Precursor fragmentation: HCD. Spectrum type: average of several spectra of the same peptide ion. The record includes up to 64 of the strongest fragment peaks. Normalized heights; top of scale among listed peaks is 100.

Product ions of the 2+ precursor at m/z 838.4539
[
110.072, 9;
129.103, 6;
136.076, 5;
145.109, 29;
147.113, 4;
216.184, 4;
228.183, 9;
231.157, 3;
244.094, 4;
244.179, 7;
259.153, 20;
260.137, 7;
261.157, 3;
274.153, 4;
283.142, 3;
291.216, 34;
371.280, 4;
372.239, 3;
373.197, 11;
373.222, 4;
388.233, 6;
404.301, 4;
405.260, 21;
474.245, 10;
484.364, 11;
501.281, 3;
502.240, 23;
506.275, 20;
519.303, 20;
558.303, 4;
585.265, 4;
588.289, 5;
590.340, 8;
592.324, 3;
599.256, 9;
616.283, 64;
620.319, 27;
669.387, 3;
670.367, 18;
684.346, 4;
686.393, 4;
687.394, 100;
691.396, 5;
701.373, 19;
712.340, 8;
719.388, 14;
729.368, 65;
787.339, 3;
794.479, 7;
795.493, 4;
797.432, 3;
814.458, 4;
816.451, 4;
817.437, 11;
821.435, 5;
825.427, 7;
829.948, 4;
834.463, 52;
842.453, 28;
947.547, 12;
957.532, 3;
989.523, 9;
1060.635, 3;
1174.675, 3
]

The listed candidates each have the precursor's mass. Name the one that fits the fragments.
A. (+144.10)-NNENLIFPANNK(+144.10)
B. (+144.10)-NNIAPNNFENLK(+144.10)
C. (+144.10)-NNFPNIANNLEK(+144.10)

Choice A ((+144.10)-NNENLIFPANNK(+144.10)).

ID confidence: 99%
Fragment assignments:
| m/z | ion |
|---|---|
| 145.109 | cleaved tag |
| 231.157 | a1 |
| 244.094 | NE internal |
| 259.153 | b1 |
| 261.157 | IF internal |
| 283.142 | PAN internal |
| 291.216 | y1 |
| 373.197 | b2 |
| 388.233 | y2-17 |
| 405.260 | y2 |
| 474.245 | a3 |
| 502.240 | b3 |
| 519.303 | y3 |
| 588.289 | a4 |
| 590.340 | y4 |
| 599.256 | b4-17 |
| 616.283 | b4 |
| 670.367 | y5-17 |
| 687.394 | y5 |
| 701.373 | a5 |
| 712.340 | b5-17 |
| 729.368 | b5 |
| 814.458 | a6 |
| 817.437 | y6-17 |
| 825.427 | b6-17 |
| 829.948 | prec-17^2+ |
| 834.463 | y6 |
| 842.453 | b6 |
| 947.547 | y7 |
| 989.523 | b7 |
| 1060.635 | y8 |
| 1174.675 | y9 |